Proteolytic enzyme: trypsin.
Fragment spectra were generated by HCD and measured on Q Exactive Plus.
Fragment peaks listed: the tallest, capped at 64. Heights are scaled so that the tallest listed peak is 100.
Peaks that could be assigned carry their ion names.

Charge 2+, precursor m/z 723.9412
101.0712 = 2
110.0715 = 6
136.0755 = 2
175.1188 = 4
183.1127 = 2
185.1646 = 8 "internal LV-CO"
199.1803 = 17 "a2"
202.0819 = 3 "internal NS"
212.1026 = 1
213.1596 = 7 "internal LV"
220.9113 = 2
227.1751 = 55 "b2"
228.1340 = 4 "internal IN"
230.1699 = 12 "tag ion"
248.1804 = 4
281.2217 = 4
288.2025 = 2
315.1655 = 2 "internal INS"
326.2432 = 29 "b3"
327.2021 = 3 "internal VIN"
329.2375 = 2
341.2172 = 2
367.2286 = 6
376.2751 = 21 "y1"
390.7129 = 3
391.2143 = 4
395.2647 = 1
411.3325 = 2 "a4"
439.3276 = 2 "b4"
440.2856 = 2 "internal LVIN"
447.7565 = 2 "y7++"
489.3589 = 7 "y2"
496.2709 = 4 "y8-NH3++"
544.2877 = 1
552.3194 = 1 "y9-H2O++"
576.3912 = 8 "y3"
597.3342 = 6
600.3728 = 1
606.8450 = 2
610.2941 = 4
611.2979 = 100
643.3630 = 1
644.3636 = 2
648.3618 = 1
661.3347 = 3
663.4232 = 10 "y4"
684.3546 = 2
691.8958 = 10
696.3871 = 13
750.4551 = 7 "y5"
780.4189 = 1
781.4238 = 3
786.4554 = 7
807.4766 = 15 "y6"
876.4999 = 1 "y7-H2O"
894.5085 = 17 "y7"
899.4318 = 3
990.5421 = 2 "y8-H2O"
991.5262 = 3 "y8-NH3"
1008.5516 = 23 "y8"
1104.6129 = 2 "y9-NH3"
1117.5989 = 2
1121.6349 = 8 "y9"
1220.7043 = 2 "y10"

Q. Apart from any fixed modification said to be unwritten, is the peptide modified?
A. Yes. Mods: a TMT 6/10/11-plex tag on K12.

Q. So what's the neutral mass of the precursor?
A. 1445.868 Da, obtained as 2 × (m/z − 1.00728).

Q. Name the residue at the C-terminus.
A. K = lysine.

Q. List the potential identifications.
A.
* ILVINSGSSSIK(tmt) | 99%

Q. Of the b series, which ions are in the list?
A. b2, b3 and b4.

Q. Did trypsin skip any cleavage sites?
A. Missed cleavages: none.

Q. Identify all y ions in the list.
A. y1, y2, y3, y4, y5, y6, y7, y8, y9 and y10.